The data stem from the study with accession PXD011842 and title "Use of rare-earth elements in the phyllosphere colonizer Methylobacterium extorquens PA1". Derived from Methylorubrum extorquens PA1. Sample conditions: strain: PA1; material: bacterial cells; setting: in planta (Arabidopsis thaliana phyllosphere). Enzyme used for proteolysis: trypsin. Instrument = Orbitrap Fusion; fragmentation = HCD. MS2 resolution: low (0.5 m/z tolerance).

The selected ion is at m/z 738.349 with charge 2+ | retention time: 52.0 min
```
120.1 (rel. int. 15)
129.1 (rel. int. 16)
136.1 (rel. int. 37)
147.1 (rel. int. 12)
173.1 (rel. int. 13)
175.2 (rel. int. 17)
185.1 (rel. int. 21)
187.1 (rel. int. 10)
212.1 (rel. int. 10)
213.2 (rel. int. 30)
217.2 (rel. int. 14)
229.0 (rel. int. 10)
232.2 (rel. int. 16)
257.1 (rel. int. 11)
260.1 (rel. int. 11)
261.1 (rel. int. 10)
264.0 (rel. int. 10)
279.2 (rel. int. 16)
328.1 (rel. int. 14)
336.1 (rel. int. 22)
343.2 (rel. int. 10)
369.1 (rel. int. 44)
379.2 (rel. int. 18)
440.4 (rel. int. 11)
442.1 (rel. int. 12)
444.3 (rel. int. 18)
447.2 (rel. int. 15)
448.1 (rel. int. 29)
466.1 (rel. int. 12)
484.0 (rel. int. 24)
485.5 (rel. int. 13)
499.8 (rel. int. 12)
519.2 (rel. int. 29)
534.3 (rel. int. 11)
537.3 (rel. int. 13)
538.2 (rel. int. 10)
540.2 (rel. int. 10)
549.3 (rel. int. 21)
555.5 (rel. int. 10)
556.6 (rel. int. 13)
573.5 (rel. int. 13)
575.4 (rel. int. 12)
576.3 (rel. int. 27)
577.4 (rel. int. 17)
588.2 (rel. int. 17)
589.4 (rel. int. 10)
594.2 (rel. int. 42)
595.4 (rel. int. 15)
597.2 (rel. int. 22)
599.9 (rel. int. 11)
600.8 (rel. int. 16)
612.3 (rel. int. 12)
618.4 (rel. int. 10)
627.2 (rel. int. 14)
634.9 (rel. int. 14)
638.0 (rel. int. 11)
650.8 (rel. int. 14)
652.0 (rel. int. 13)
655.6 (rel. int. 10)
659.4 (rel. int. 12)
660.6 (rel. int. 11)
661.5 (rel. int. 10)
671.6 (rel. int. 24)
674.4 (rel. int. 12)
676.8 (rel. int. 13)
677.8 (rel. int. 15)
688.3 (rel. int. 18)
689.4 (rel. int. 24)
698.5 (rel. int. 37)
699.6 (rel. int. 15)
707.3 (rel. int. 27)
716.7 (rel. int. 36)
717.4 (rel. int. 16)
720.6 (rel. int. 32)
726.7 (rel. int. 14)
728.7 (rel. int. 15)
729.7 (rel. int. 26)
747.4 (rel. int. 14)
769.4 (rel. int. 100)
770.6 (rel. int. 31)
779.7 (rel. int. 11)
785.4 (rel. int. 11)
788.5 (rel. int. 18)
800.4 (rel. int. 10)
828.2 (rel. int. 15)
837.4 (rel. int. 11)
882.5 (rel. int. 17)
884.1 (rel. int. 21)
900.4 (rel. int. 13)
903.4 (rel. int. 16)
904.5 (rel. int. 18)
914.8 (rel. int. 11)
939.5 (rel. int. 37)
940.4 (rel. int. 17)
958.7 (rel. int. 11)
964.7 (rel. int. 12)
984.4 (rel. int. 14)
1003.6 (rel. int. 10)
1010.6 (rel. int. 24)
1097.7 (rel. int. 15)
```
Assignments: 175.2 = y1 +R, 232.2 = y2 +G, 369.1 = y3 +H, 597.2 = y5 +LD, 698.5 = y6 +T, 769.4 = y7 +A, 882.5 = y8 +I, 939.5 = y9 +G, 1010.6 = y10 +A, 1097.7 = y11 +S, 264.0 = b2 +[Carbamyl]-GY, 379.2 = b3 +D, 466.1 = b4 +S, 537.3 = b5 +A, 594.2 = b6 +G, 707.3 = b7 +I, 448.1 = b4-H2O, 519.2 = b5-H2O, 576.3 = b6-H2O, 689.4 = b7-H2O, 136.1 = immonium Y, 595.4 = b6 isotope, 699.6 = y6 isotope, 770.6 = y7 isotope, 940.4 = y9 isotope
Proposed peptides:
1. [Carbamyl]-GYDSAGIATLDHGR 85%
Calculated mass: 1474.6801 Da | Cleavages seen: 11 of 13 | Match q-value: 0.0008 | Protein match: Glutamine--fructose-6-phosphate aminotransferase [isomerizing] (glmS, B7KP50) | Location: 28-41 | Measured neutral mass: 1474.683 Da | Order not fixed by the main ion series: G1-Y2, L10-D11